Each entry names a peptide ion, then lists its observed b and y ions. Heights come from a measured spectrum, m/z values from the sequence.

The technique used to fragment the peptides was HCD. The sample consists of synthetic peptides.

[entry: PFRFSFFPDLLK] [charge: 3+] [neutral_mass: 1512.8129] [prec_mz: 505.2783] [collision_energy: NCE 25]
m/z|rel. int.|Ion
147.113|0.13|y1
245.128|0.01|b2
260.197|0.05|y2
293.184|0.30|y5 2+
318.169|0.07|b5 2+
366.718|0.11|y6 2+
373.281|0.14|y3
391.703|0.19|b6 2+
401.230|0.02|b3
440.252|0.02|y7 2+
465.237|0.21|b7 2+
488.308|0.06|y4
513.763|0.02|b8 2+
548.298|0.02|b4
571.277|0.22|b9 2+
585.361|1.00|y5
627.819|0.07|b10 2+
635.330|0.08|b5
708.887|0.35|y11 2+
732.429|0.13|y6
782.398|0.43|b6
879.497|0.02|y7
929.467|0.13|b7
1141.547|0.03|b9
1254.631|0.02|b10

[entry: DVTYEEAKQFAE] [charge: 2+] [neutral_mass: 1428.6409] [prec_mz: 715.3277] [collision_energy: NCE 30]
m/z|rel. int.|Ion
148.060|1.00|y1
215.103|0.78|b2
219.098|0.62|y2
316.150|0.67|b3
366.166|0.13|y3
494.225|0.08|y4
532.748|0.10|b9 2+
622.320|0.35|y5
693.357|0.35|y6
737.299|0.13|b6
808.336|0.21|b7
822.399|0.45|y7
936.431|0.11|b8
951.442|0.50|y8
1064.490|0.51|b9
1114.505|0.31|y9
1211.558|0.15|b10
1215.553|0.24|y10
1282.595|0.07|b11

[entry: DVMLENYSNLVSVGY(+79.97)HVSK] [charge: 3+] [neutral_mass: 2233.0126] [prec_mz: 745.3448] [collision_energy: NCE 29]
m/z|rel. int.|Ion
147.113|0.03|y1
215.103|0.70|b2
234.145|0.11|y2
346.143|0.46|b3
459.227|0.07|b4
470.272|0.08|y4
478.716|0.12|y8 2+
528.250|0.02|y9 2+
588.270|0.03|b5
685.329|0.16|y12 2+
702.313|0.02|b6
713.302|0.03|y5
766.861|0.13|y13 2+
770.323|0.55|y6
823.882|0.33|y14 2+
865.376|0.03|b7
869.392|0.19|y7
888.404|0.34|y15 2+
944.946|0.42|y16 2+
956.424|1.00|y8
1010.466|0.32|y17 2+
1055.492|0.35|y9
1066.451|0.02|b9
1168.576|0.09|y10
1179.535|0.03|b10
1282.619|0.08|y11
1369.651|0.12|y12

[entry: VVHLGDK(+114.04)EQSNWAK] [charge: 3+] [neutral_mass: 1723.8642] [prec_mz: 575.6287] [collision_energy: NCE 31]
m/z|rel. int.|Ion
147.113|0.58|y1
199.144|0.26|b2
218.150|0.42|y2
311.171|0.07|b6 2+
336.203|0.83|b3
404.229|0.28|y3
432.240|0.07|b7 2+
449.287|0.22|b4
496.762|0.21|b8 2+
518.272|0.32|y4
552.775|0.20|y8 2+
605.304|1.00|y5
610.289|0.07|y9 2+
621.336|0.30|b6
638.799|0.22|y10 2+
695.341|0.34|y11 2+
733.363|0.87|y6
763.871|0.91|y12 2+
813.405|0.14|y13 2+
862.405|0.45|y7
992.516|0.13|b8
1276.592|0.11|y10

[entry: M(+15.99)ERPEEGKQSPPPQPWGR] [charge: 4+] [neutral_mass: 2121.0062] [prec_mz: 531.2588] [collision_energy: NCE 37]
m/z|rel. int.|Ion
175.119|0.07|y1
232.140|0.05|y2
258.140|0.11|y4 2+
277.085|0.01|b2
330.145|0.01|b5 2+
394.666|0.02|b6 2+
396.849|0.04|b10 3+
418.220|0.09|y3
419.222|0.04|y7 2+
429.200|0.17|b11 3+
433.186|0.03|b3
461.550|0.05|b12 3+
515.273|1.00|y4
551.253|0.01|b9 2+
594.769|0.30|b10 2+
643.296|0.11|b11 2+
659.282|0.04|b5
691.822|0.04|b12 2+
732.373|0.01|y13 2+
740.384|0.17|y6
788.324|0.04|b6
837.437|0.02|y7
845.346|0.03|b7
973.441|0.02|b8
974.455|0.01|b17 2+

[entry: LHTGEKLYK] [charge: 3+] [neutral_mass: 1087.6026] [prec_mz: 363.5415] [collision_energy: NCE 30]
m/z|rel. int.|Ion
147.113|0.76|y1
212.134|0.03|y3 2+
251.150|1.00|b2
276.181|0.06|y4 2+
310.176|0.81|y2
333.682|0.08|b6 2+
340.703|0.02|y5 2+
352.198|0.13|b3
369.213|0.13|y6 2+
390.224|0.01|b7 2+
409.219|0.07|b4
419.737|0.31|y7 2+
423.260|0.45|y3
471.756|0.02|b8 2+
488.267|0.28|y8 2+
538.262|0.11|b5
551.355|0.11|y4
666.357|0.10|b6
680.398|0.06|y5
737.419|0.23|y6
838.467|0.13|y7

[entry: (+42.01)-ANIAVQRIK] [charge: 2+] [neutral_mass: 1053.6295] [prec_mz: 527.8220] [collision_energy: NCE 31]
m/z|rel. int.|Ion
147.113|0.08|y1
228.098|0.88|b2
260.197|0.04|y2
322.216|0.03|y5 2+
341.182|0.56|b3
357.735|0.14|y6 2+
398.227|0.05|b7 2+
412.219|0.29|b4
414.277|0.19|y7 2+
416.298|0.10|y3
471.298|0.22|y8 2+
511.287|0.03|b5
544.357|0.30|y4
643.425|0.46|y5
714.462|1.00|y6
795.447|0.04|b7
827.546|0.09|y7
908.531|0.03|b8
941.589|0.02|y8

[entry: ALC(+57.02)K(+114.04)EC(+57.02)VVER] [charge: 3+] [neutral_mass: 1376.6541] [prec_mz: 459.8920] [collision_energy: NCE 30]
m/z|rel. int.|Ion
175.119|0.38|y1
185.128|0.30|b2
202.119|0.05|y3 2+
304.162|0.33|y2
345.159|0.07|b3
403.230|1.00|y3
502.298|0.45|y4
517.258|0.12|y7 2+
587.297|0.04|b4
597.274|0.45|y8 2+
662.329|0.48|y5
791.372|0.53|y6
1033.510|0.04|y7

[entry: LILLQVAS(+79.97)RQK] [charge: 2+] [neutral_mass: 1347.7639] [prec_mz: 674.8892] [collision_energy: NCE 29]
m/z|rel. int.|Ion
147.113|0.19|y1
227.175|1.00|b2
340.259|0.98|b3
431.272|0.12|y3
453.344|0.24|b4
505.263|0.14|y8 2+
561.805|0.26|y9 2+
581.402|0.14|b5
598.271|0.06|y4
618.347|0.06|y10 2+
680.471|0.10|b6
768.376|0.13|y6
1009.519|0.16|y8
1122.603|0.12|y9